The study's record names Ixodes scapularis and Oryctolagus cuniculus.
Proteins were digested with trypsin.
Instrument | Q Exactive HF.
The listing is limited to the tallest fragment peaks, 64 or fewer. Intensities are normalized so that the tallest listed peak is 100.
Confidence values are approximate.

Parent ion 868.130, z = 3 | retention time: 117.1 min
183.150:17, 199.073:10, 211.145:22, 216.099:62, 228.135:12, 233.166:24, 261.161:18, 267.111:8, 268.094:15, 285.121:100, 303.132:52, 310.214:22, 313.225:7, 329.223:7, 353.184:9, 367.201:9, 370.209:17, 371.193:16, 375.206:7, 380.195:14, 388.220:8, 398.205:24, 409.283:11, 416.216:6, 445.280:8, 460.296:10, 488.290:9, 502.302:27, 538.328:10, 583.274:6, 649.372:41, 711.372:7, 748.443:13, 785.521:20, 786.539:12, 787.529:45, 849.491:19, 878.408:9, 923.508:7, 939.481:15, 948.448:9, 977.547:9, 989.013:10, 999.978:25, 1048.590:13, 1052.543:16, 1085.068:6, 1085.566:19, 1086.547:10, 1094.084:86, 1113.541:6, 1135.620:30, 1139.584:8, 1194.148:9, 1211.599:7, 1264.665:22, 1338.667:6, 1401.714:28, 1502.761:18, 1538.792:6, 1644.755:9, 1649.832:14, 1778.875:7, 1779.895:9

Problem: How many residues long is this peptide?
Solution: Its length is 24 residues.

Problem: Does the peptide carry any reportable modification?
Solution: No reportable modification.

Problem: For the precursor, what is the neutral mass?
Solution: 2601.368 Da = 3 × (m/z − 1.00728).

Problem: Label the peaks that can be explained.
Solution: 183.150 [int(LP-CO)], 199.073 [b2-NH3], 211.145 [int(LP)], 216.099 [b2], 267.111 [int(HE)], 285.121 [b3-H2O], 303.132 [b3], 310.214 [int(PLV)], 388.220 [a4], 398.205 [b4-H2O], 409.283 [int(PLVV)], 416.216 [b4], 445.280 [y4], 502.302 [y5], 538.328 [int(PLVVE)], 649.372 [y6], 748.443 [y7], 849.491 [y8], 939.481 [y17^2], 977.547 [y9], 989.013 [y18^2], 1048.590 [y10], 1085.068 [y20-H2O^2], 1085.566 [y20-NH3^2], 1094.084 [y20^2], 1135.620 [y11], 1194.148 [y22^2], 1264.665 [y12], 1401.714 [y13], 1502.761 [y14], 1649.832 [y15], 1778.875 [y16]

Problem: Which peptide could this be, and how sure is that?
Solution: TNSLPLVVEFTHESAQTVFGGQIK, firm
Looks chimeric with: IFLGGLPASVNESDLHAFFSEYGK/3 at m/z 866.77, with 261.161 [b2], 367.201 [y3], 488.290 [b5], 583.274 [y5], 948.448 [y8]